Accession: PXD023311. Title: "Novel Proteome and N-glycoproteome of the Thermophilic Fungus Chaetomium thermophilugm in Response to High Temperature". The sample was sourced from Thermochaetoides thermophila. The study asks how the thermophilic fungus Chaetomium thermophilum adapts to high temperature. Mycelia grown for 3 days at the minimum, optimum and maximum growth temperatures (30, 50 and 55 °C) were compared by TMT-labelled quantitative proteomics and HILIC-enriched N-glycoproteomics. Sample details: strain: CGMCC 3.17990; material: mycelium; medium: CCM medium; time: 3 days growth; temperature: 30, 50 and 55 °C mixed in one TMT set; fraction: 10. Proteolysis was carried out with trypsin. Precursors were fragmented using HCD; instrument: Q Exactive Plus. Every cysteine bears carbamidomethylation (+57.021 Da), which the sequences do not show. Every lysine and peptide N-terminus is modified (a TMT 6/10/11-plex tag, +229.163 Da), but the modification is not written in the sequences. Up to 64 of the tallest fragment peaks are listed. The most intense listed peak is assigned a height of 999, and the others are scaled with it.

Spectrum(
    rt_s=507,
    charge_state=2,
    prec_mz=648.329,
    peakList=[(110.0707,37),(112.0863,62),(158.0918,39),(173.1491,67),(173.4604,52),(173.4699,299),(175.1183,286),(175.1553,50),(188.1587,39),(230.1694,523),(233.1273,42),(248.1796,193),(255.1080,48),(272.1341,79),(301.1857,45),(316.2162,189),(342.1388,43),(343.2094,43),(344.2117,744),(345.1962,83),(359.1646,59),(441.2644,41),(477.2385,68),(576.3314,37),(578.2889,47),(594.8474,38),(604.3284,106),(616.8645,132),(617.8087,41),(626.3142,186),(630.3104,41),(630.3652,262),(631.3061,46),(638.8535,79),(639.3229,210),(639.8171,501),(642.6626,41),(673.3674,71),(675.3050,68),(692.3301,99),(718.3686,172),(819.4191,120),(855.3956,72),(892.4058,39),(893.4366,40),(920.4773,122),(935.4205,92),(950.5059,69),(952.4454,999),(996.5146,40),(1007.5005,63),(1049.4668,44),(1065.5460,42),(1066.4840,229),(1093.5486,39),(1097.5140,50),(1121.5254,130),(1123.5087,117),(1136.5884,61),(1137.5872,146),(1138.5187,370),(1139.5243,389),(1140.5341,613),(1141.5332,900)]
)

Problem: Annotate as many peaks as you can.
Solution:
- 112.0863: imm(R-17)
- 158.0918: y1-17
- 175.1183: y1
- 230.1694: whole tag
- 272.1341: y2-17
- 316.2162: a1
- 344.2117: b1
- 359.1646: y3-17
- 441.2644: b2
- 477.2385: y4
- 576.3314: a3
- 578.2889: y5
- 604.3284: b3
- 639.3229: prec-18^2+
- 639.8171: prec-17^2+
- 675.3050: y6-17
- 692.3301: y6
- 718.3686: b4
- 819.4191: b5
- 855.3956: y7
- 920.4773: b6
- 935.4205: y8-17
- 952.4454: y8
- 1007.5005: b7
- 1093.5486: a8
- 1121.5254: b8

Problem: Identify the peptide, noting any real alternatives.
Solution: {"NPYNTTSNR": "secure"}